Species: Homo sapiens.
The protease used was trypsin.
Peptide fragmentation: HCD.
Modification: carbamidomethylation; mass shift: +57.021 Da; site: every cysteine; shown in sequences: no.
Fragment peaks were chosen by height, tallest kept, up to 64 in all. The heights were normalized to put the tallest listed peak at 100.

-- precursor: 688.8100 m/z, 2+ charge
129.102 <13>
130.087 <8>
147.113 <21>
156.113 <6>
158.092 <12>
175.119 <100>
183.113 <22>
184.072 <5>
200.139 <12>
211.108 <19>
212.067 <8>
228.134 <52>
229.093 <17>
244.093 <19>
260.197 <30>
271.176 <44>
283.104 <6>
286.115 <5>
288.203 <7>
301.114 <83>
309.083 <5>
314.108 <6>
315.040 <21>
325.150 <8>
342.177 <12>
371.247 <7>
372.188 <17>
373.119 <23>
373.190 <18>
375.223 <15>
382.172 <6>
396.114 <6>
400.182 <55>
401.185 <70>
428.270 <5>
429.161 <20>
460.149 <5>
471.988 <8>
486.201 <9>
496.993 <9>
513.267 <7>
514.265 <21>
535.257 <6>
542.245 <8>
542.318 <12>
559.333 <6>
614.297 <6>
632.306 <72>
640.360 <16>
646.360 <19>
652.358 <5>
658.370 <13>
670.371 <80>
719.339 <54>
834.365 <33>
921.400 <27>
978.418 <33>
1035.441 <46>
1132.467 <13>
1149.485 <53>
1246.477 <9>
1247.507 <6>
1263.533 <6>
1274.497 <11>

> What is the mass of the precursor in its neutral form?
1375.605 Da, calculated as (m/z − 1.00728) × 2.

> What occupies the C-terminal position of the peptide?
K, lysine.

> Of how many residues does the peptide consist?
Length: 13 residues.

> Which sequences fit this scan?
{"LNNGGSDSPCDLK": "high, 99%"}

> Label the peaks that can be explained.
[(129.102, "y1-H2O"), (130.087, "y1-NH3"), (147.113, "y1"), (200.139, "a2"), (211.108, "b2-NH3"), (228.134, "b2"), (229.093, "int. NGG"), (260.197, "y2"), (286.115, "int. NNG"), (325.150, "b3-NH3"), (342.177, "b3"), (373.119, "int. PCD"), (375.223, "y3"), (382.172, "b4-NH3"), (460.149, "int. DSPC"), (486.201, "int. PCDL"), (535.257, "y4"), (614.297, "y5-H2O"), (632.306, "y5"), (719.339, "y6"), (834.365, "y7"), (921.400, "y8"), (978.418, "y9"), (1035.441, "y10"), (1132.467, "y11-NH3"), (1149.485, "y11"), (1263.533, "y12")]

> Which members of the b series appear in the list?
b2 and b3.

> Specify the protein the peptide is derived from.
Rab11 family-interacting protein 2 (RAB11FIP2, Q7L804), residues 375 to 387.

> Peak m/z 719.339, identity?
The peak at m/z 719.339 is assigned to y6, which represents the last 6 residues (SPCDLK), charge 1+.

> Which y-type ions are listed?
y1, y2, y3, y4, y5, y6, y7, y8, y9, y10, y11 and y12.